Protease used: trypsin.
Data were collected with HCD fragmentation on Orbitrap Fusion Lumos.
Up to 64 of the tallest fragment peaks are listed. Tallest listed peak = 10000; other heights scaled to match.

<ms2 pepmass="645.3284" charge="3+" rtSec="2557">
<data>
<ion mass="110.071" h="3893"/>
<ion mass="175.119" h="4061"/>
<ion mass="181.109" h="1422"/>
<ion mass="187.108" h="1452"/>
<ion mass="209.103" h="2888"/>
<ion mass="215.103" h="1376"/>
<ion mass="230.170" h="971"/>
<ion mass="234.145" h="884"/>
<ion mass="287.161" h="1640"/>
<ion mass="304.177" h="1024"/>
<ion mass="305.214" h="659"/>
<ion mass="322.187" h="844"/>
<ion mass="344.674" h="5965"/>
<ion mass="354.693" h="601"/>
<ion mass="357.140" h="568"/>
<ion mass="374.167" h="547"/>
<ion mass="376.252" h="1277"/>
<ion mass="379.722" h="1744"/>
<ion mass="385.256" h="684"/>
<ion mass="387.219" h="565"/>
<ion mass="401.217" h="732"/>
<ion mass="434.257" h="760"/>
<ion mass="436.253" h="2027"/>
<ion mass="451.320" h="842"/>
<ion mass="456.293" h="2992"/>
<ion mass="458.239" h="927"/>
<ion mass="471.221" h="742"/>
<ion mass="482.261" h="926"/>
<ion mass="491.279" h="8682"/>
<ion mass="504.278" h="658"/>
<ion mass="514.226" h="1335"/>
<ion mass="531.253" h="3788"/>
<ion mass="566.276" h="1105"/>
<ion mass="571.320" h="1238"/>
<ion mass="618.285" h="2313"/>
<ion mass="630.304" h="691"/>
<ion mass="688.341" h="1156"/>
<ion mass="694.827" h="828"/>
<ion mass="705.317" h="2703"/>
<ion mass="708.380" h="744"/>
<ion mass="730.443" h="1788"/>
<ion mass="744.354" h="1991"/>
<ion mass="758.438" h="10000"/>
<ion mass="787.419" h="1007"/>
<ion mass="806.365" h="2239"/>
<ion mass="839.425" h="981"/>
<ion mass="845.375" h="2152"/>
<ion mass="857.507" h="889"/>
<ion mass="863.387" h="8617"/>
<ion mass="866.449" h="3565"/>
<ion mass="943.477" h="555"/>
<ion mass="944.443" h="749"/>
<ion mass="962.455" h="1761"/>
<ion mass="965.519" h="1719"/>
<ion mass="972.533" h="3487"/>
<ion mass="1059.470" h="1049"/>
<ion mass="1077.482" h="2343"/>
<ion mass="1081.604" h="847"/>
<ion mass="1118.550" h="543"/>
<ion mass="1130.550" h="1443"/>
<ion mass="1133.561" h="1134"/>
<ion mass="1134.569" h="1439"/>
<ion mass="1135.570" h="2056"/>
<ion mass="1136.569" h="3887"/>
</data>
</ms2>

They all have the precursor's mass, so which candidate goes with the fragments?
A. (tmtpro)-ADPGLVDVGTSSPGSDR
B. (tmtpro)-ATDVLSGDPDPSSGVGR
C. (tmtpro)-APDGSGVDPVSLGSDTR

Selected: A, (tmtpro)-ADPGLVDVGTSSPGSDR. How many b and y ions match? 13 for A, 2 for B and 2 for C.

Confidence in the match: 90%
Peak identities:
175.12 y1+ +R
531.25 y5+
618.29 y6+ +S
705.32 y7+ +S
806.37 y8+ +T
863.39 y9+ +G
962.46 y10+ +V
1077.48 y11+ +D
376.25 b1+ +(tmtpro)-A
491.28 b2+ +D
758.44 b5+ +PGL
857.51 b6+ +V
972.53 b7+ +D
514.23 y5-NH3+
845.38 y9-H2O+
944.44 y10-H2O+
1059.47 y11-H2O+
730.44 a5+
187.11 internal VD-CO
215.10 internal VD
357.14 internal PGSD
482.26 internal PGLVD
305.21 cleaved tag